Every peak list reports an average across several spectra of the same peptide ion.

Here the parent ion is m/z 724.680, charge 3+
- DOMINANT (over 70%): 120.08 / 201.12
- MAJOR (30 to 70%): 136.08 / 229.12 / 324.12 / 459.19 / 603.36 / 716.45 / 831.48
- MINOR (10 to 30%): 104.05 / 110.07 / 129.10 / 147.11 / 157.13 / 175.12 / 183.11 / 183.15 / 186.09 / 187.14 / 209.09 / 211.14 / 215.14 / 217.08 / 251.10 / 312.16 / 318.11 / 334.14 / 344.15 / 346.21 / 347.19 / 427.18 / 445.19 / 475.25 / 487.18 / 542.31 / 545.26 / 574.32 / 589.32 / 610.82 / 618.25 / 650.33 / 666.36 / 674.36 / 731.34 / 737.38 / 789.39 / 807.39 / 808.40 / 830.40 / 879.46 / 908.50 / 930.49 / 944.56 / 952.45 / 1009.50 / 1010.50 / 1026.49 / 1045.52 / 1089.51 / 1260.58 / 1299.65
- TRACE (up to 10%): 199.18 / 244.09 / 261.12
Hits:
1. DLDTIAN[+0.9840]EPLHYDWEALR (prob. 99%)
Modified residues: deamidation on N7
Chemical formula: C97H142N24O33
Explained intensity: 28%
Bonds covered: 9 of 17
Protein match: Ribonucleoside-diphosphate reductase 1 subunit alpha (nrdA, P00452)
Protein positions: 586-603
Protein's organism: Escherichia coli
Order not fixed by the main ion series: D1-L2, I5-E8, P9-L10, W14-L17
Fragment annotation: 201.12 is a2, 136.08 is immonium Y, 229.12 is b2, 175.12 is y1, 952.45 is y7, 1299.65 is y10, 674.36 is y5, 650.33 is y10 2+, 110.07 is immonium H, 789.39 is y6, 545.26 is y8 2+, 1089.51 is y8, 427.18 is b4-H2O, 445.19 is b4, 344.15 is b3

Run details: Taxonomy: Escherichia coli. Peptides were fragmented with HCD.